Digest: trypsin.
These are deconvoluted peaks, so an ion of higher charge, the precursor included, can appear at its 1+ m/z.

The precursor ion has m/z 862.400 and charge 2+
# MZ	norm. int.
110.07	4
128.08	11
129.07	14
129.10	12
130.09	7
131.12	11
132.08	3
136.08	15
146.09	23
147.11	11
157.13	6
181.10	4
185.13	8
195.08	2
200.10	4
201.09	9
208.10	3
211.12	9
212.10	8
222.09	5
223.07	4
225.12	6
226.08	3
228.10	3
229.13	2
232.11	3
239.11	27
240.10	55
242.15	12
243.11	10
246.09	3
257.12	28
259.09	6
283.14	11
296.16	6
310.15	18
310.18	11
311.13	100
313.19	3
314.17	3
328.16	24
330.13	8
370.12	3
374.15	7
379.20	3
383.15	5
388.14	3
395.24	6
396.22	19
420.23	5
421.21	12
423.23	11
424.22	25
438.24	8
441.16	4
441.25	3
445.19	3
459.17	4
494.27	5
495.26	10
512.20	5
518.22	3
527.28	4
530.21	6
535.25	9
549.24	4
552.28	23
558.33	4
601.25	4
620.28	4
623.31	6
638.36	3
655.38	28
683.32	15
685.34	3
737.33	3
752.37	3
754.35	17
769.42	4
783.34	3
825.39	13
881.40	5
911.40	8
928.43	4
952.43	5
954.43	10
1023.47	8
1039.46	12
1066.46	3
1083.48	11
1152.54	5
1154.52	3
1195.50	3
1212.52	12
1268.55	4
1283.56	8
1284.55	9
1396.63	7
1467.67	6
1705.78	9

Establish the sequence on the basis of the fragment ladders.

The neutral mass of the precursor (m/z 862.400, 2+) is 1722.785 Da.

For the y series, read from the C-terminus and start from water plus a proton (19.018):
y1 147.11: +128.09 = K
y2 310.18: +163.07 = Y
y3 438.24: +128.06 = Q
y4 552.28: +114.04 = N
y5 683.32: +131.04 = M
y6 754.35: +71.03 = A
y7 825.39: +71.04 = A
y8 954.43: +129.04 = E
y9 1083.48: +129.05 = E
y10 1212.52: +129.04 = E
y11 1283.56: +71.04 = A
y12 1396.63: +113.07 = L/I
y13 1467.67: +71.04 = A
From the final y ion to the full peptide (MH+): 256.12 = perhaps Q + Q

From a start of one proton (1.007), the b ions read from the N-terminal end:
b2 257.12: +256.11 = perhaps Q + Q
b3 328.16: +71.04 = A

Combined: {256.11}ALAEEEAAMNQYK. These steps give only the mass of each gap. Leu and Ile weigh the same, so both are written L.

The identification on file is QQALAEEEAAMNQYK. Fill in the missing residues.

- QQ: calculated 256.117, observed 256.11
Peptide mass: 1722.788 Da (calculated).

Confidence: very strong
Peak labels: b3-NH3 at 311.13, b2-NH3 at 240.10, b2 at 257.12, b2-H2O at 239.11, b4-NH3 at 424.22, b3 at 328.16, y4 at 552.28, b3-H2O at 310.15, y6 at 754.35, Imm-Y at 136.08, y5 at 683.32, y7 at 825.39, y1-H2O at 129.10, y3-NH3 at 421.21, y10 at 1212.52, y1 at 147.11, b4-H2O at 423.23, y2 at 310.18, y9 at 1083.48, internal NQ at 243.11, y8 at 954.43, b5-NH3 at 495.26, internal AE at 201.09, y4-NH3 at 535.25, y11 at 1283.56, b10-H2O at 1023.47, internal AEE at 330.13, y3 at 438.24, internal AL at 185.13, y12 at 1396.63, internal MNQ at 374.15, y1-NH3 at 130.09, b6-H2O at 623.31, y13 at 1467.67, internal AL-CO at 157.13, internal LAE-H2O at 296.16, internal EE at 259.09, b8-H2O at 881.40, b5-H2O at 494.27, b9-H2O at 952.43, b12-H2O at 1268.55, internal AEEE at 459.17, internal QA at 200.10, internal EEE at 388.14, internal MN at 246.09, internal QAL at 313.19, internal EEE-H2O at 370.12, internal AMNQ at 445.19, internal LAE at 314.17, y10-NH3 at 1195.50, b11-H2O at 1154.52, y6-NH3 at 737.33, y9-NH3 at 1066.46, a2 at 229.13